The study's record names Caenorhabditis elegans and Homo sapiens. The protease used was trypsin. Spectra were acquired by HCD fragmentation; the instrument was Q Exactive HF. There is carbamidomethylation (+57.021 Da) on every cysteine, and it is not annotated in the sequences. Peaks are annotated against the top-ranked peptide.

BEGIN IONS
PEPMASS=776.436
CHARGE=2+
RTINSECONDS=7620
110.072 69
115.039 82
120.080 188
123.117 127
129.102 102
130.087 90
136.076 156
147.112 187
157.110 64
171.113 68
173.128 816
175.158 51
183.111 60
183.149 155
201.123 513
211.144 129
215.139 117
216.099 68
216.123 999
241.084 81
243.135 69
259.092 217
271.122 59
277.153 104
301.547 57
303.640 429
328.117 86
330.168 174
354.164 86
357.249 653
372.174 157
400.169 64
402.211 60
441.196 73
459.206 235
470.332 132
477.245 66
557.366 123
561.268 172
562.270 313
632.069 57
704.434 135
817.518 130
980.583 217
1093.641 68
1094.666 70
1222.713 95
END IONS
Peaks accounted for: 147.11 (y1); 357.25 (y3); 470.33 (y4); 557.37 (y5); 704.43 (y6); 817.52 (y7); 980.58 (y8); 1222.71 (y10); 201.12 (b2); 330.17 (b3); 459.21 (b4); 129.10 (y1-H2O); 130.09 (y1-NH3); 183.11 (b2-H2O); 441.20 (b4-H2O); 173.13 (a2); 183.15 (internal-LP-CO); 211.14 (internal-LP); 215.14 (internal-LE-CO); 241.08 (internal-EE-H2O); 243.14 (internal-LE); 259.09 (internal-EE); 277.15 (internal-IY); 354.16 (internal-LEE-H2O); 372.17 (internal-LEE); 120.08 (immonium F); 136.08 (immonium Y)
Candidates:
* SLEEIYLFSLPIK (prob. 0.99)
Elemental formula: C75H118N14O21
Calculated monoisotopic mass: 1550.8596 Da
Bond coverage: 10 of 12
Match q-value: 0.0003